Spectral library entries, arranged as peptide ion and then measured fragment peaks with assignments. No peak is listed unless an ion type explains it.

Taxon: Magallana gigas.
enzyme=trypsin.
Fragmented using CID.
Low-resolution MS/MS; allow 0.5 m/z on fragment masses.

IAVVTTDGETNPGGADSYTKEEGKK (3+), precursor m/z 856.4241
284.0 | 29 [b3]
682.4 | 23 [b7-H2O]
734.2 | 129 [y14++]
791.1 | 89 [y15++]
795.4 | 236 [y23+++]
841.7 | 195 [y16++]
906.2 | 76 [y17++]
934.8 | 529 [y18++]
983.1 | 36 [y19-H2O++]
992.2 | 349 [y19++]
1042.8 | 475 [y20++]
1069.6 | 25 [y9]
1093.3 | 999 [y21++]
1142.6 | 279 [y22++]
1183.1 | 22 [y23-H2O++]
1192.3 | 190 [y23++]
1227.8 | 31 [y24++]
Confidence: firm

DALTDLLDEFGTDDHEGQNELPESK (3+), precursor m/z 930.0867
460.3 | 256 [y4]
800.0 | 233 [y14++]
816.4 | 156 [y7]
828.5 | 550 [y15++]
894.2 | 167 [b16++]
902.0 | 400 [y16++]
966.6 | 169 [y17++]
986.6 | 225 [b9]
1024.1 | 999 [y18++]
1080.4 | 413 [y19++]
1108.7 | 114 [b20++]
1133.5 | 135 [b10]
1137.0 | 236 [y20++]
1156.1 | 418 [b21-H2O++]
1164.9 | 590 [b21++]
1194.8 | 679 [y21++]
1245.3 | 938 [y22++]
1301.7 | 159 [y23++]
Confidence: firm